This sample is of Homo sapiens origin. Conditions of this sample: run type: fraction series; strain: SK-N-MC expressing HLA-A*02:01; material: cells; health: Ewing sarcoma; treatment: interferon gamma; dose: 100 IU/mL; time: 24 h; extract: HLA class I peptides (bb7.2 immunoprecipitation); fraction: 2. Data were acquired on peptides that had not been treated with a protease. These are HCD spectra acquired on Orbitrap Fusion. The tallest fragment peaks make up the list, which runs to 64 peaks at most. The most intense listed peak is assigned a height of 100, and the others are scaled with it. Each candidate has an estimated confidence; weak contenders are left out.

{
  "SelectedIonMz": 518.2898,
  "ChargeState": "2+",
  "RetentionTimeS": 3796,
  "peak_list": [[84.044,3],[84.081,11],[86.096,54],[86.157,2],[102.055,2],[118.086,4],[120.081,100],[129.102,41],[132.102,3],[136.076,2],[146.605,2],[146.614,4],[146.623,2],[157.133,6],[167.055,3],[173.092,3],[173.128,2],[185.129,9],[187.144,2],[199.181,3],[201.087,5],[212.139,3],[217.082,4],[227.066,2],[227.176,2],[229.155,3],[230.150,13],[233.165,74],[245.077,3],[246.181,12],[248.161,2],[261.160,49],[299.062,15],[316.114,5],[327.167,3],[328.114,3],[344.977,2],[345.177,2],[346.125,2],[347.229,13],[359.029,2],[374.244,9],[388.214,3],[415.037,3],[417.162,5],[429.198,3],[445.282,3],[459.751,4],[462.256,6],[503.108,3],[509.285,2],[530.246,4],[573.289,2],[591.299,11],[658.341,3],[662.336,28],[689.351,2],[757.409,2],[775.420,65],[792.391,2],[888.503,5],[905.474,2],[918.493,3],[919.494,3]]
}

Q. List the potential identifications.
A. FLLAEDTKV 99%

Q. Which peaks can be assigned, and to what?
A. 118.086 [y1], 246.181 [y2], 347.229 [y3], 462.256 [y4], 591.299 [y5], 662.336 [y6], 775.420 [y7], 388.214 [y7^2+], 888.503 [y8], 261.160 [b2], 374.244 [b3], 445.282 [b4], 689.351 [b6], 918.493 [b8], 459.751 [b8^2+], 229.155 [y2-NH3], 573.289 [y5-H2O], 757.409 [y7-H2O], 233.165 [a2], 509.285 [precursor-H2O^2+], 157.133 [int. LA-CO], 173.092 [int. AE-CO], 185.129 [int. LA], 199.181 [int. LL-CO], 201.087 [int. AE], 212.139 [int. TK-H2O], 217.082 [int. DT], 227.066 [int. ED-H2O], 227.176 [int. LL], 230.150 [int. TK], 245.077 [int. ED], 316.114 [int. AED], 327.167 [int. DTK-H2O], 328.114 [int. EDT-H2O], 345.177 [int. DTK], 346.125 [int. EDT], 417.162 [int. AEDT], 429.198 [int. LAED], 84.044 [imm. E-H2O], 84.081 [imm. K-NH3], 86.096 [imm. L/I], 102.055 [imm. E], 120.081 [imm. F], 919.494 [b8 iso1]

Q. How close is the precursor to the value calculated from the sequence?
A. Error +0.2 ppm vs. calculated m/z 518.2897.

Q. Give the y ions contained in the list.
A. y1, y2, y3, y4, y5, y6, y7 and y8.